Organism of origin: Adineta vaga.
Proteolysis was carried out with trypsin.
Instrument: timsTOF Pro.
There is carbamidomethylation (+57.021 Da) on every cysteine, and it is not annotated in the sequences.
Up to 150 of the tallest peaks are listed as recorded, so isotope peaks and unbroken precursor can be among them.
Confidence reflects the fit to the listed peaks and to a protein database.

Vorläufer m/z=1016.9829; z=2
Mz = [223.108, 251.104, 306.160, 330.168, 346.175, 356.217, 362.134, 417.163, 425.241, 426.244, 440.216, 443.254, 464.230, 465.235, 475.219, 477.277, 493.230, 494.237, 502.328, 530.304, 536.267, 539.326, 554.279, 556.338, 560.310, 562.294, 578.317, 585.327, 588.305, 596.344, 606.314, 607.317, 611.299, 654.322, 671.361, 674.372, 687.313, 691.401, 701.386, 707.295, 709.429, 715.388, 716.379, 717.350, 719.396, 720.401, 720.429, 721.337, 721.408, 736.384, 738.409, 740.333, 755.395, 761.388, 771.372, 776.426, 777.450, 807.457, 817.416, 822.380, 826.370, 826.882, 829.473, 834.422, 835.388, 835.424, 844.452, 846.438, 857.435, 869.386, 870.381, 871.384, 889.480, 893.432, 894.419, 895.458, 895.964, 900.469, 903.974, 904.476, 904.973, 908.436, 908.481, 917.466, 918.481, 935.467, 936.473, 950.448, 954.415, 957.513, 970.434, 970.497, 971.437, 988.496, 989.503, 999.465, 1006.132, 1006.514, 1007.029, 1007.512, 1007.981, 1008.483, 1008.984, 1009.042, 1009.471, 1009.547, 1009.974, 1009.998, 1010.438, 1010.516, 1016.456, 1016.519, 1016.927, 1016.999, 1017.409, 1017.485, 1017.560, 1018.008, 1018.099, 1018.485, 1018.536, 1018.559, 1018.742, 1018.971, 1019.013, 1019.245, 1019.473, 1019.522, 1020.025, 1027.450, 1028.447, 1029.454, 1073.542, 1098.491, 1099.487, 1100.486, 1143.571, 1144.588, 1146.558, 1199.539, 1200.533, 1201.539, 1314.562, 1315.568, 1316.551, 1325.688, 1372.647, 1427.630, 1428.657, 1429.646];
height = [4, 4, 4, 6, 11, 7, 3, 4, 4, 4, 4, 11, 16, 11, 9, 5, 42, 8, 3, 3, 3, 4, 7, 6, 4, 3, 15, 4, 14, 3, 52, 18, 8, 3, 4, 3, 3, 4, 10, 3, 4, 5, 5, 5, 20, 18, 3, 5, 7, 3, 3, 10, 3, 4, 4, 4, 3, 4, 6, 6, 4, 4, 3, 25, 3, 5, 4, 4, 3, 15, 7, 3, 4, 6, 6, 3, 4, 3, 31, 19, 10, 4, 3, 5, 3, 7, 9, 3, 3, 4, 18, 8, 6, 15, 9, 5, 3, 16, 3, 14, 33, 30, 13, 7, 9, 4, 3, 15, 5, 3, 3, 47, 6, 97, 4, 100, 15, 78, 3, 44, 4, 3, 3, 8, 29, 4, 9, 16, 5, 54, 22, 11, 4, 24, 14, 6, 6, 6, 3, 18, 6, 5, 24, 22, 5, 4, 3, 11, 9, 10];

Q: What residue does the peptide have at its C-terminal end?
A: R, that is, arginine.

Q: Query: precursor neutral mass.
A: From (m/z − 1.00728) × 2 we get 2031.951 Da.

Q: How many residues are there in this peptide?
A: Residues: 18.

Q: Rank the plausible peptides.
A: YSLEILDTAGTEEFSAMR [99%]

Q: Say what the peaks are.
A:
| m/z | ion |
|---|---|
| 223.108 | a2 |
| 251.104 | b2 |
| 306.160 | y2 |
| 330.168 | internal SLE |
| 346.175 | b3-H2O |
| 356.217 | internal LEI |
| 417.163 | internal GTEE |
| 443.254 | internal SLEI |
| 464.230 | y4 |
| 465.235 | a4 |
| 475.219 | b4-H2O |
| 493.230 | b4 |
| 494.237 | b4 iso1 |
| 578.317 | a5 |
| 588.305 | b5-H2O |
| 606.314 | b5 |
| 607.317 | b5 iso1 |
| 611.299 | y5 |
| 691.401 | a6 |
| 701.386 | b6-H2O |
| 719.396 | b6 |
| 720.401 | b6 iso1 |
| 721.408 | b6 iso2 |
| 740.333 | y6 |
| 826.882 | y15-NH3++ |
| 834.422 | b7 |
| 835.388 | y15++ |
| 835.424 | b7 iso1 |
| 869.386 | y7 |
| 917.466 | b8-H2O |
| 935.467 | b8 |
| 936.473 | b8 iso1 |
| 970.434 | y8 |
| 971.437 | y8 iso1 |
| 988.496 | b9-H2O |
| 989.503 | b9-H2O iso1 |
| 1006.514 | b9 |
| 1007.512 | b9 iso1 |
| 1007.981 | parent-H2O++ |
| 1008.483 | parent-H2O++ iso1 |
| 1008.984 | parent-H2O++ iso2 |
| 1010.438 | y9-NH3 |
| 1027.450 | y9 |
| 1028.447 | y9 iso1 |
| 1029.454 | y9 iso2 |
| 1098.491 | y10 |
| 1099.487 | y10 iso1 |
| 1100.486 | y10 iso2 |
| 1146.558 | b11-H2O |
| 1199.539 | y11 |
| 1200.533 | y11 iso1 |
| 1201.539 | y11 iso2 |
| 1314.562 | y12 |
| 1315.568 | y12 iso1 |
| 1427.630 | y13 |

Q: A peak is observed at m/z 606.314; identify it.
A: At m/z 606.314: b5, corresponding to the first 5 residues (YSLEI), charge 1+.

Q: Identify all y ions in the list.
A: y2, y4, y5, y6, y7, y8, y9, y10, y11, y12, y13 and y15.